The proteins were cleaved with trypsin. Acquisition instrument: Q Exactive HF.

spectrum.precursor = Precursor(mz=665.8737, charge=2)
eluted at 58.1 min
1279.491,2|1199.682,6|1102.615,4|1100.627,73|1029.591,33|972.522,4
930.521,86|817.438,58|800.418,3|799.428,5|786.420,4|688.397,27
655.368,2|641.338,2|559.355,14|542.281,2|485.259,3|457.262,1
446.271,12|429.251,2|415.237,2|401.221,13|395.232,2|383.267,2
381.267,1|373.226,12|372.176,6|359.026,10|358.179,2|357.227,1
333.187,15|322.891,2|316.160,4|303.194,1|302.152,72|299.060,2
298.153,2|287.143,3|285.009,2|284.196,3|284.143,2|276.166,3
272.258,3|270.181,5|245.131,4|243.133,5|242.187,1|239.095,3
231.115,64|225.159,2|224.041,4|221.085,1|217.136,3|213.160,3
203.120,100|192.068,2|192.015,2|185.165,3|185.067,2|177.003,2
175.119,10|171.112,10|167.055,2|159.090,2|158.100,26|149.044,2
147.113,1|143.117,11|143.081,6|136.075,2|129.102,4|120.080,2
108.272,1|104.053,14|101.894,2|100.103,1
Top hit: MVAVIEELLGTR (very high, 99%)
Matched intensity: 83%
Labelled peaks:
* 175.119 = y1 +R
* 276.166 = y2 +T
* 333.187 = y3 +G
* 446.271 = y4 +L
* 559.355 = y5 +L
* 688.397 = y6 +E
* 817.438 = y7 +E
* 930.521 = y8 +I
* 1029.591 = y9 +V
* 1100.627 = y10 +A
* 231.115 = b2 +MV
* 302.152 = b3 +A
* 401.221 = b4 +V
* 316.160 = y3-NH3
* 799.428 = y7-H2O
* 800.418 = y7-NH3
* 284.143 = b3-H2O
* 203.120 = a2
* 373.226 = a4
* 143.117 = internal VA-CO
* 171.112 = internal VA
* 185.165 = internal VI-CO
* 213.160 = internal VI
* 243.133 = internal IE
* 270.181 = internal VAV
* 284.196 = internal AVI
* 372.176 = internal IEE
* 383.267 = internal VAVI
* 485.259 = internal IEEL
* 104.053 = imm M